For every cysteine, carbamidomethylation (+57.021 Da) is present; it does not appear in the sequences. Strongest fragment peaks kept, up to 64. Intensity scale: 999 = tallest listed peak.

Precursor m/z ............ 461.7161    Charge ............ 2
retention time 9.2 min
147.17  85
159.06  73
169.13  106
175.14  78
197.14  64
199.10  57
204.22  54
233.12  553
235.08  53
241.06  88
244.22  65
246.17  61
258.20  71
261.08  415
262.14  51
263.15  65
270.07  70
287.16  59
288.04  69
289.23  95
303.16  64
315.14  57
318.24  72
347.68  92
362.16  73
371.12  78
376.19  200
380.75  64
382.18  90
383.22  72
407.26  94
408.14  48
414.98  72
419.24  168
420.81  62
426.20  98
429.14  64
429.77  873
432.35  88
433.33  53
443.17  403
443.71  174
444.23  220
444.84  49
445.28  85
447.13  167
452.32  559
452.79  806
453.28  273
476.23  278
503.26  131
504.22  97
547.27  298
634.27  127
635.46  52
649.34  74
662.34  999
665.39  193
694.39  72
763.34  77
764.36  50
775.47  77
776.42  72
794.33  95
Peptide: M(+15.99)LDAGGGTGK (99%)
Modifications: oxidation on M1
Chemical formula: C36H63N11O15S
Theoretical neutral mass: 921.4226 Da
Error: -5.3 ppm
Backbone bonds with an ion: 8 of 9
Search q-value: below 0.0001
Measured neutral mass: 921.418 Da
Annotated peaks: 147.17 y1 | 204.22 y2 | 233.12 a2 | 261.08 b2 | 287.16 y3-18 | 362.16 y4 | 376.19 b3 | 419.24 y5 | 429.14 b4-18 | 447.13 b4 | 452.79 prec-18^2+ | 476.23 y6 | 504.22 b5 | 547.27 y7 | 662.34 y8 | 775.47 y9

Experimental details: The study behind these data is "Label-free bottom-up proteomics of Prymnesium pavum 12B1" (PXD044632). Sample origin: Prymnesium parvum. Recorded for this sample: strain: 12B1; material: lyophilized cell pellet; extract: tryptic peptides (urea/SDS lysate). Enzyme used for proteolysis: trypsin. MS2 spectra: CID, acquired on Orbitrap Fusion. Fragment tolerance: 0.5 m/z.